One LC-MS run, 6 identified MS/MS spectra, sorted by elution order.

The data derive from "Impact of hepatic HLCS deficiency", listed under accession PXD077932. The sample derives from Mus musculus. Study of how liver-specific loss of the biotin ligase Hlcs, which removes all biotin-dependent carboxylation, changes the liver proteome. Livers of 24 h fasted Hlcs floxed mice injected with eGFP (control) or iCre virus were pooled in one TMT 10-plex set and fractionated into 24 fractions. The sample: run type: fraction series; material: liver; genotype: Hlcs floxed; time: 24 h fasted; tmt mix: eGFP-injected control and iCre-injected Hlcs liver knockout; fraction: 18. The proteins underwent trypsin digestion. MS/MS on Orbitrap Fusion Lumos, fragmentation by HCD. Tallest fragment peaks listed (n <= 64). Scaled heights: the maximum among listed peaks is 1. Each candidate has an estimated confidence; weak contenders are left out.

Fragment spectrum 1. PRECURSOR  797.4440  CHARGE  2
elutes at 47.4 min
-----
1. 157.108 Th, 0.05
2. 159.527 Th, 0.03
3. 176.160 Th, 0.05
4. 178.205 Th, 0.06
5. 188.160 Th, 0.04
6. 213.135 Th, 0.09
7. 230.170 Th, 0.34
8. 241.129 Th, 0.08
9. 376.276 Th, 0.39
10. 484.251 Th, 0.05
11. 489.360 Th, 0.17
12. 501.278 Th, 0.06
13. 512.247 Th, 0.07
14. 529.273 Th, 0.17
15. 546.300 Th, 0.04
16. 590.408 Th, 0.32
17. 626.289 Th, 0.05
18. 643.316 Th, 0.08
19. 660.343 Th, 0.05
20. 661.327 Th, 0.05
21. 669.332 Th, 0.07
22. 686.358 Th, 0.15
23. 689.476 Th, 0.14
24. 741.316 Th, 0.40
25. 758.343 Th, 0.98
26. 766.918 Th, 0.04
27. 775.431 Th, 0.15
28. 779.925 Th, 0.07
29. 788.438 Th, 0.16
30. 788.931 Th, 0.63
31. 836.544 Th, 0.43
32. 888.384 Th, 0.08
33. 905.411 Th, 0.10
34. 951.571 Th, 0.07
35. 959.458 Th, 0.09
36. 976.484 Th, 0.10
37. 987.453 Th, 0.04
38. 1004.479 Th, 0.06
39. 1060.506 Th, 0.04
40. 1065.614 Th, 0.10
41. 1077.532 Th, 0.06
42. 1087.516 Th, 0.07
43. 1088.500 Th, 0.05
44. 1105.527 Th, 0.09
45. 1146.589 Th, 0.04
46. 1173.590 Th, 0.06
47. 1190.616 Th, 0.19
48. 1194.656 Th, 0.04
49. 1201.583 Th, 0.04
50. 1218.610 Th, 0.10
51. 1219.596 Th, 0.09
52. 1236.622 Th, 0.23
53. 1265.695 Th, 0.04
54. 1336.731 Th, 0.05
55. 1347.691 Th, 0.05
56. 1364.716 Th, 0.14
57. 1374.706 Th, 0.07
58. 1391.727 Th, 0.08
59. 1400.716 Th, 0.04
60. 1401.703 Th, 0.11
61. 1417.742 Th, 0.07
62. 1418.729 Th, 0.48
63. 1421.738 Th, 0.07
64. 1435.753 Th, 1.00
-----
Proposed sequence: RTAAENDFVTLK(tmt)
Estimated probability: 99%
Elemental formula: C67[13C]4H117N18[15N]O22; Cleavages seen: 10 of 11; Organism: Homo sapiens
Annotation: 230.170 intact tag | 241.129 b2-NH3 | 376.276 y1 | 489.360 y2 | 501.278 a5 | 512.247 b5-NH3 | 529.273 b5 | 590.408 y3 | 626.289 b6-NH3 | 643.316 b6 | 689.476 y4 | 741.316 b7-NH3 | 758.343 b7 | 788.438 precursor-H2O++ | 788.931 precursor-NH3++ | 836.544 y5 | 888.384 b8-NH3 | 905.411 b8 | 951.571 y6 | 976.484 a9 | 987.453 b9-NH3 | 1004.479 b9 | 1065.614 y7 | 1077.532 a10 | 1087.516 b10-H2O | 1088.500 b10-NH3 | 1105.527 b10 | 1190.616 a11 | 1194.656 y8 | 1201.583 b11-NH3 | 1218.610 b11 | 1265.695 y9 | 1336.731 y10

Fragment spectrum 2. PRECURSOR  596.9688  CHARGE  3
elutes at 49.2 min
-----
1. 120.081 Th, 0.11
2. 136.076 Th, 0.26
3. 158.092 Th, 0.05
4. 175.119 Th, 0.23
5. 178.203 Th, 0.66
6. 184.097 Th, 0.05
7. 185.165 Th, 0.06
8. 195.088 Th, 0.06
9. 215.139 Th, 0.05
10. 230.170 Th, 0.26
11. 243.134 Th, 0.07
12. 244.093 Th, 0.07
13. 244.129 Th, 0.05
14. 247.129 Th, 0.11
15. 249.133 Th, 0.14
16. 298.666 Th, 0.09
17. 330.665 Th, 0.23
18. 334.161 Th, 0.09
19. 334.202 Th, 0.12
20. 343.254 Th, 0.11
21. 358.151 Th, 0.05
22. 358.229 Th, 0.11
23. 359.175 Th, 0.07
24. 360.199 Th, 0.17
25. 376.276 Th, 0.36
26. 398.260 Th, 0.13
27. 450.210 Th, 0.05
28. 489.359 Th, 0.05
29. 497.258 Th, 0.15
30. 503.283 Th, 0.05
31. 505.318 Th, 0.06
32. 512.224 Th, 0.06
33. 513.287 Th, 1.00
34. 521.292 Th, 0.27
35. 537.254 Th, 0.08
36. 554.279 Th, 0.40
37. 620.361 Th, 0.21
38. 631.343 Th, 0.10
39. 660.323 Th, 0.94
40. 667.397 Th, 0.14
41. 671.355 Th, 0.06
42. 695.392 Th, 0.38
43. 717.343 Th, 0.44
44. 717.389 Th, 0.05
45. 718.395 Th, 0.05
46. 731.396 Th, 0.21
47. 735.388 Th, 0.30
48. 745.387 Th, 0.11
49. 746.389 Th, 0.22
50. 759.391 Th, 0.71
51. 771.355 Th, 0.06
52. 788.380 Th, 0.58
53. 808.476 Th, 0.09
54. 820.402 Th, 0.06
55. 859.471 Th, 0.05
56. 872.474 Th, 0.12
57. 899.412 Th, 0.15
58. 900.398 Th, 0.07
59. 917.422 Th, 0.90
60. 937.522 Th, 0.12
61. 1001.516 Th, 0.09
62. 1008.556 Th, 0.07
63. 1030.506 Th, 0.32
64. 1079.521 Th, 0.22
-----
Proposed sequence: (tmt)-PADM(ox)VIEAYGHGQR
Estimated probability: 99%
Elemental formula: C74[13C]4H122N21[15N]O24S; Cleavages seen: 11 of 13; Organism: Mus musculus
Annotation: 136.076 Y immonium | 158.092 y1-NH3 | 175.119 y1 | 195.088 internal GH | 215.139 internal IE-CO | 230.170 intact tag | 243.134 internal IE | 249.133 y4++ | 358.151 internal YGH | 359.175 y6++ | 360.199 y3 | 398.260 b2 | 450.210 y8-H2O++ | 497.258 y4 | 513.287 b3 | 537.254 y5-NH3 | 554.279 y5 | 660.323 b4 | 695.392 b5-CH4SO | 717.343 y6 | 731.396 a5 | 759.391 b5 | 771.355 y7-NH3 | 788.380 y7 | 808.476 b6-CH4SO | 872.474 b6 | 899.412 y8-H2O | 900.398 y8-NH3 | 917.422 y8 | 937.522 b7-CH4SO | 1001.516 b7 | 1008.556 b8-CH4SO | 1030.506 y9

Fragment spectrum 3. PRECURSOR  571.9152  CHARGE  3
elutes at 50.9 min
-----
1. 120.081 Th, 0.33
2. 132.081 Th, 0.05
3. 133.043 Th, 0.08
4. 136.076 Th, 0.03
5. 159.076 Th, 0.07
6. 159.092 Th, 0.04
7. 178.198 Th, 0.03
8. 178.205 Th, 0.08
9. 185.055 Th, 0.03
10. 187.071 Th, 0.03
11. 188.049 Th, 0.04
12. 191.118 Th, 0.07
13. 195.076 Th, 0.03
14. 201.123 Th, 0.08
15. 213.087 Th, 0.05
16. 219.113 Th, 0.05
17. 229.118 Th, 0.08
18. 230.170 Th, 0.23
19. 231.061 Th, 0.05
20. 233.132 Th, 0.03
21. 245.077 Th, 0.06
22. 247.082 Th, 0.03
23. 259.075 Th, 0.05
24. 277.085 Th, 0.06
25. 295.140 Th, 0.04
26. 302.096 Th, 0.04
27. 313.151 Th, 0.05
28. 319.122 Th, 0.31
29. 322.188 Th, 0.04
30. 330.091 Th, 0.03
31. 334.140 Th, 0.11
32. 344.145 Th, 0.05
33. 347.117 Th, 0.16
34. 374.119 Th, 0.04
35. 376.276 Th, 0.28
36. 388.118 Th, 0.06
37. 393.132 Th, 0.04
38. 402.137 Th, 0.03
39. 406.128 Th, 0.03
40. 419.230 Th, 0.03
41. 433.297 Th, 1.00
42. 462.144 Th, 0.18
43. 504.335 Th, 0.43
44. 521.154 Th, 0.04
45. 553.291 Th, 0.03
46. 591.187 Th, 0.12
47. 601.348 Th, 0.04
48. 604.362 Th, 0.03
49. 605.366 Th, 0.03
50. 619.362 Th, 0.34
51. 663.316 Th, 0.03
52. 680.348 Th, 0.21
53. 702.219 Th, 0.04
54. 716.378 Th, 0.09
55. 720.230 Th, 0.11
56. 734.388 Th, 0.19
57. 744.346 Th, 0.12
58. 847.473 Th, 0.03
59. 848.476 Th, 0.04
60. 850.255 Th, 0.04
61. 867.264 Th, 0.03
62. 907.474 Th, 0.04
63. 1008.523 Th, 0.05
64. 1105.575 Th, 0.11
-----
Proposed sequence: C(cam)WDEEM(ox)LDDAGK(tmt)
Estimated probability: 99%
Elemental formula: C68[13C]4H109N16[15N]O27S2; Cleavages seen: 10 of 11; Organism: Mus musculus
Annotation: 133.043 a1 | 159.076 internal DA-CO | 159.092 W immonium | 187.071 internal DA | 201.123 internal LD-CO | 229.118 internal LD | 230.170 intact tag | 231.061 internal DD | 245.077 internal DE | 259.075 internal EM(ox)-H2O | 277.085 internal EM(ox) | 302.096 internal DDA | 319.122 a2 | 344.145 internal LDD | 347.117 b2 | 374.119 internal DEE | 376.276 y1 | 388.118 internal EEM(ox)-H2O | 406.128 internal EEM(ox) | 433.297 y2 | 462.144 b3 | 504.335 y3 | 521.154 internal DEEM(ox) | 591.187 b4 | 601.348 y4-H2O | 619.362 y4 | 702.219 b5-H2O | 716.378 y5-H2O | 720.230 b5 | 734.388 y5 | 847.473 y6 | 867.264 b6

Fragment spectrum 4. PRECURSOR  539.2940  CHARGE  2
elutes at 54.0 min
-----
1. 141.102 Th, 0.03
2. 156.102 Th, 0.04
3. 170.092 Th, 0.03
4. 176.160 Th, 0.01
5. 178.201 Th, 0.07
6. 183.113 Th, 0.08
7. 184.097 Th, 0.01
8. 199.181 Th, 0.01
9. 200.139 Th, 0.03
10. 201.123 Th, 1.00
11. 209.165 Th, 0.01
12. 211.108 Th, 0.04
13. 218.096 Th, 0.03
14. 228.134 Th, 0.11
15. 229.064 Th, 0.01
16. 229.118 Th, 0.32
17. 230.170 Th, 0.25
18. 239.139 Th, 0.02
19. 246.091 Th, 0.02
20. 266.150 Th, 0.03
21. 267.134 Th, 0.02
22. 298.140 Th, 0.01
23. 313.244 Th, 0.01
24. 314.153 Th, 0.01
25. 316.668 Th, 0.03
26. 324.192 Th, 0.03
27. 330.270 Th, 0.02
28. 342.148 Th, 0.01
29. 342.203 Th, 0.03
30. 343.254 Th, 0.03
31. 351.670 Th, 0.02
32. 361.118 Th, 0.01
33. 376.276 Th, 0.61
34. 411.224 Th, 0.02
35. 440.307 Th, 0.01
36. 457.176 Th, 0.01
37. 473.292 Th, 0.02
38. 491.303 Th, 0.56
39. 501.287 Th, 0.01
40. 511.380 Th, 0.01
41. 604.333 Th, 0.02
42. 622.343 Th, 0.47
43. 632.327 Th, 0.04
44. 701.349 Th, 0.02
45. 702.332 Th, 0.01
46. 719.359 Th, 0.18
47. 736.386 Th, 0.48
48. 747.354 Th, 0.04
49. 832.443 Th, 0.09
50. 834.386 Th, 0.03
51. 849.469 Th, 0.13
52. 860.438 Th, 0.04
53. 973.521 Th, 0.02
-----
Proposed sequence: DILNMDK(tmt)
Estimated probability: 99%
Elemental formula: C43[13C]4H81N10[15N]O15S; Cleavages seen: 5 of 6; Organism: Mus musculus
Annotation: 200.139 internal LN-CO | 201.123 a2 | 211.108 b2-H2O | 218.096 internal NM-CO | 228.134 internal LN | 229.118 b2 | 230.170 intact tag | 246.091 internal NM | 324.192 b3-H2O | 342.203 b3 | 361.118 internal NMD | 376.276 y1 | 473.292 y2-H2O | 491.303 y2 | 604.333 y3-H2O | 622.343 y3 | 719.359 y4-NH3 | 736.386 y4 | 832.443 y5-NH3 | 849.469 y5

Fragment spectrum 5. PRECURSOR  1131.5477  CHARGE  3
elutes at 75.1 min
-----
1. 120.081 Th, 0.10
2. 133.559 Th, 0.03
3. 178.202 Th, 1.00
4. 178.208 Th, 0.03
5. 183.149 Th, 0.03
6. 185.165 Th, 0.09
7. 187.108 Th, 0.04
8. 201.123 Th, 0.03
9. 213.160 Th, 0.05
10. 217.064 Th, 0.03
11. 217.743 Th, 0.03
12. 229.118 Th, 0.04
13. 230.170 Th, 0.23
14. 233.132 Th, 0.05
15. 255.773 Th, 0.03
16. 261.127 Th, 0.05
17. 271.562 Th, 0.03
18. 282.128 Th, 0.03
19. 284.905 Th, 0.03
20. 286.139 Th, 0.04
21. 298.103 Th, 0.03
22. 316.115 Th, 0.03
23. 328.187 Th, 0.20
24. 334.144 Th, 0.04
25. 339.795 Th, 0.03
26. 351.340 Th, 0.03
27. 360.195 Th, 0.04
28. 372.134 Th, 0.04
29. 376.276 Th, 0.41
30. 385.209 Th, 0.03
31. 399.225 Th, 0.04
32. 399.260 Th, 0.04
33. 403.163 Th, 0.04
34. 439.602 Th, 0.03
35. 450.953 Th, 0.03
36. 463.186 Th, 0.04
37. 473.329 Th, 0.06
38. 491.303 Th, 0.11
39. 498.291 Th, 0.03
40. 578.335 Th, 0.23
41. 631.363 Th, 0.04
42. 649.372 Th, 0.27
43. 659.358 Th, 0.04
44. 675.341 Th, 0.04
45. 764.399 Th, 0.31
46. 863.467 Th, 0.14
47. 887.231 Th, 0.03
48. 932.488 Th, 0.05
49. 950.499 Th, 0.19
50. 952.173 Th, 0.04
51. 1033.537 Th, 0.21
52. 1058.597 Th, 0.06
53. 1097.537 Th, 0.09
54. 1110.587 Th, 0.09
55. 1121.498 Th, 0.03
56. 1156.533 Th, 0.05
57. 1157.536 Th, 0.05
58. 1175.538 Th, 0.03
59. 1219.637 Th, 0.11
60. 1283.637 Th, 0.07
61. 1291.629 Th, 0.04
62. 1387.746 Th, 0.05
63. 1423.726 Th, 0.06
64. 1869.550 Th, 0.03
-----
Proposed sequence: (tmt)-DVAC(cam)GTGVDSIMLVEEGFSVM(ox)SVDASDK(tmt)
Estimated probability: 90%
Elemental formula: C137[13C]8H236N32[15N]2O52S3; Cleavages seen: 9 of 27; Organism: Mus musculus
Annotation: 120.081 F immonium | 230.170 intact tag | 286.139 internal VDA | 298.103 internal EEG-H2O | 316.115 internal EEG | 334.144 internal SVM(ox) | 376.276 y1 | 491.303 y2 | 578.335 y3 | 631.363 y4-H2O | 649.372 y4 | 764.399 y5 | 863.467 y6 | 932.488 y7-H2O | 950.499 y7 | 1033.537 y8-CH4SO | 1097.537 y8 | 1219.637 y10-CH4SO | 1283.637 y10 | 1423.726 y12-CH4SO

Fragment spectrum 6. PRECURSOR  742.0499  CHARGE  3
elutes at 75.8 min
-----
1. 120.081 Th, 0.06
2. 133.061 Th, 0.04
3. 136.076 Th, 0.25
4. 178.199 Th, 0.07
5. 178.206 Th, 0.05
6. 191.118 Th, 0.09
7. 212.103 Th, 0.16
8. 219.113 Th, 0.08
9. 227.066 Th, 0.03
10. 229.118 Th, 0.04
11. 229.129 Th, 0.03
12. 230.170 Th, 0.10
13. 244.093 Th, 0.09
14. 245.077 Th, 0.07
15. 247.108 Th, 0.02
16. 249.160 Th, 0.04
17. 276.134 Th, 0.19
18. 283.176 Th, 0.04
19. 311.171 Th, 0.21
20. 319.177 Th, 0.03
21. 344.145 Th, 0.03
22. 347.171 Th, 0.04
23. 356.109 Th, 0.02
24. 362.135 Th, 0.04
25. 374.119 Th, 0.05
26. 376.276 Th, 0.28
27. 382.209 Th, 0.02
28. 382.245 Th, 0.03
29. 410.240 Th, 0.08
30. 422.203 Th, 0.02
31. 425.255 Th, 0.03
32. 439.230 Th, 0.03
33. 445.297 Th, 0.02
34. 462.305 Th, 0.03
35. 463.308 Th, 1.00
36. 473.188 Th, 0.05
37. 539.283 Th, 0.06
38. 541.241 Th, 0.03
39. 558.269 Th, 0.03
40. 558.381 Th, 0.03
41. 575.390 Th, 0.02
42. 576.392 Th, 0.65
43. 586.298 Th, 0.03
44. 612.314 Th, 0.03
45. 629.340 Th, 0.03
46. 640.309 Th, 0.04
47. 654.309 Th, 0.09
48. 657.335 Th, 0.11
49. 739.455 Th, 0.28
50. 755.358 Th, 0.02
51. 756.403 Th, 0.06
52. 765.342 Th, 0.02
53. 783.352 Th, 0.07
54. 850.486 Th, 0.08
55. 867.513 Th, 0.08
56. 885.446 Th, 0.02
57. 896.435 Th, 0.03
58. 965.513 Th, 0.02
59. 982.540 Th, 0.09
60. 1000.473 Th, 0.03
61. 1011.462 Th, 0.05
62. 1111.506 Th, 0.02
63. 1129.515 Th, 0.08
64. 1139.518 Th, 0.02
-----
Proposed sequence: AFGAPNVVEDEIDQYLSK(tmt)
Estimated probability: 99%
Elemental formula: C97[13C]4H155N22[15N]O33; Cleavages seen: 15 of 17; Organism: Mus musculus
Annotation: 120.081 F immonium | 136.076 Y immonium | 191.118 a2 | 212.103 internal PN | 219.113 b2 | 227.066 internal ED-H2O | 229.118 internal VE | 230.170 intact tag | 244.093 internal DQ | 245.077 internal ED | 276.134 b3 | 311.171 internal PNV | 319.177 a4 | 344.145 internal VED | 347.171 b4 | 356.109 internal EDE-H2O | 374.119 internal EDE | 376.276 y1 | 382.209 internal APNV | 410.240 internal PNVV | 425.255 y5-H2O++ | 445.297 y2-H2O | 463.308 y2 | 473.188 internal VEDE | 539.283 internal PNVVE | 541.241 b6-NH3 | 558.269 b6 | 558.381 y3-H2O | 576.392 y3 | 629.340 a7 | 640.309 b7-NH3 | 654.309 internal PNVVED | 657.335 b7 | 739.455 y4 | 756.403 b8 | 850.486 y5-NH3 | 867.513 y5 | 885.446 b9 | 965.513 y6-NH3 | 982.540 y6 | 1000.473 b10 | 1111.506 b11-H2O | 1129.515 b11